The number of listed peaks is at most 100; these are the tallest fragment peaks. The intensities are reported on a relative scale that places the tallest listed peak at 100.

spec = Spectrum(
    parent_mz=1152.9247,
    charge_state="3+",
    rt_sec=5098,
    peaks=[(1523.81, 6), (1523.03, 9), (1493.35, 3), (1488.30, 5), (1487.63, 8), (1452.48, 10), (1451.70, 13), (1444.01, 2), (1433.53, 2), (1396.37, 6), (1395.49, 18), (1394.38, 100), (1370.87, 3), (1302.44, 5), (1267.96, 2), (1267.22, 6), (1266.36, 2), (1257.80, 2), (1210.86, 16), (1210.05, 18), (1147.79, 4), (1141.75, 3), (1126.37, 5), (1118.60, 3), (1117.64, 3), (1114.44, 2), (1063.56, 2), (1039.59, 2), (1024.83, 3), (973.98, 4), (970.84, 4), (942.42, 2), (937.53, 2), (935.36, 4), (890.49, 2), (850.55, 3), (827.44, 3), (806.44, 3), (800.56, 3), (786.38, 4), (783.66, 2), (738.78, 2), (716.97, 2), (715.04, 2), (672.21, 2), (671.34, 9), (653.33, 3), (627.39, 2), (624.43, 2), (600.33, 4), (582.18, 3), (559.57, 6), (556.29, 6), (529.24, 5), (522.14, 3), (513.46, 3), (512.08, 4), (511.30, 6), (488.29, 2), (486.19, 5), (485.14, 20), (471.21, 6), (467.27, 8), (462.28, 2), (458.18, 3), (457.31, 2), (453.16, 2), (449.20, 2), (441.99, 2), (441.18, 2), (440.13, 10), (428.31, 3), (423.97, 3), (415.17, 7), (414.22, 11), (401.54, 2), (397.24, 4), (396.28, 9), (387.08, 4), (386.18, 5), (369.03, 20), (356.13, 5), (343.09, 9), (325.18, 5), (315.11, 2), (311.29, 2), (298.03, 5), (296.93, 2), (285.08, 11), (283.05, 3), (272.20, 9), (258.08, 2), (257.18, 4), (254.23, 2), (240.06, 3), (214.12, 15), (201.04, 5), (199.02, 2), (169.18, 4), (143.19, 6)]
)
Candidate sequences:
- AAAAEAADPSALPAFLMTATRNPTPPPSPEAPVAR | 90%
PTMs: none
Molecular formula: C152H242N42O48S
Calculated monoisotopic mass: 3455.7507 Da
Intensity explained: 24%
Bonds covered: 10 of 34
Residues whose order the peaks leave open: P9-L12, P13-T18, A19-T24, P25-E30, A31-R35
Interpreted peaks:
485.14  b6
1210.05  y23^2 or b25-H2O^2
214.12  b3
1451.70  y28^2
414.22  b5
285.08  b4
396.28  b5-H2O
671.34  b8
467.27  b6-H2O
556.29  b7
486.19  b6 13C
653.33  b8-H2O
850.55  b18^2
1118.60  b13-H2O
1117.64  y11
513.46  y5
672.21  b8 13C
1039.59  b12

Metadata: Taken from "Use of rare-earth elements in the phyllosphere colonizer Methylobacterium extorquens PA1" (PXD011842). Source organism: Methylorubrum extorquens PA1. Experimental condition: strain: PA1; material: bacterial cells. Protein digestion was performed with trypsin. Spectra were recorded on Orbitrap Fusion using HCD fragmentation. Fragments were measured at unit resolution, so match them within 0.5 m/z.